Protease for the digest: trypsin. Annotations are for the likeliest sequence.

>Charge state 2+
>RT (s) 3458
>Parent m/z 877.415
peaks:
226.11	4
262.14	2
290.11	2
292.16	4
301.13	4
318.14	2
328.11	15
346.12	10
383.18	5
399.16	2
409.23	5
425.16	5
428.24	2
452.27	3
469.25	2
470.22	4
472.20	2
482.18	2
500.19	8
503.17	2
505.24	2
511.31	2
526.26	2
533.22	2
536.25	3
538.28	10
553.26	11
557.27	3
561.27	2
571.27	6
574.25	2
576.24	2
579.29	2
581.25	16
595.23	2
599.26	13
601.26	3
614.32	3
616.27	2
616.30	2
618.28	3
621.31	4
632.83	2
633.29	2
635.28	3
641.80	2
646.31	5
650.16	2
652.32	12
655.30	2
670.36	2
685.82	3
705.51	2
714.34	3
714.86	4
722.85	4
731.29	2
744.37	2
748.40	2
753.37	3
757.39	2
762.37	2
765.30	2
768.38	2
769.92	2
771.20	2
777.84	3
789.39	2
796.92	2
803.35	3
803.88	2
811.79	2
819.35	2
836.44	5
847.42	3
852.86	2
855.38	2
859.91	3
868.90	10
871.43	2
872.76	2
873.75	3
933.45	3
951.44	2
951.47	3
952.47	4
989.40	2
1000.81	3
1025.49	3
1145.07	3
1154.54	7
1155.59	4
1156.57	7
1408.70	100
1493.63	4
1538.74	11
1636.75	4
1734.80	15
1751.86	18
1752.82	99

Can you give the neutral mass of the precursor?
A neutral mass of 1752.815 Da follows from (m/z − 1.00728) × 2.

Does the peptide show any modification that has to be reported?
No reportable modification.

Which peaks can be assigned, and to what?
1408.70: y13
581.25: b6-H2O
328.11: b3-H2O
599.26: b6
652.32: y5
538.28: y4
868.90: p-NH3²⁺
346.12: b3
500.19: b5
571.27: a6
836.44: y7
425.16: b4-H2O
1636.75: b15
933.45: y8-H2O
803.35: b8
951.47: y8
748.40: y6-NH3
803.88: y15-H2O²⁺
989.40: b10
472.20: a5
482.18: b5-H2O

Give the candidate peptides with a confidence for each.
ESEPGVGFDALNEKYV
Probability: 99%

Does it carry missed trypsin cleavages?
1, C-terminal to K14.

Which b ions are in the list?
b3, b5, b6, b8, b10 and b15.

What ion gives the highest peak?
Identity of m/z 1408.70: y13 - the last 13 residues (PGVGFDALNEKYV), charge 1+.

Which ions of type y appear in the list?
y4, y5, y7, y8 and y13.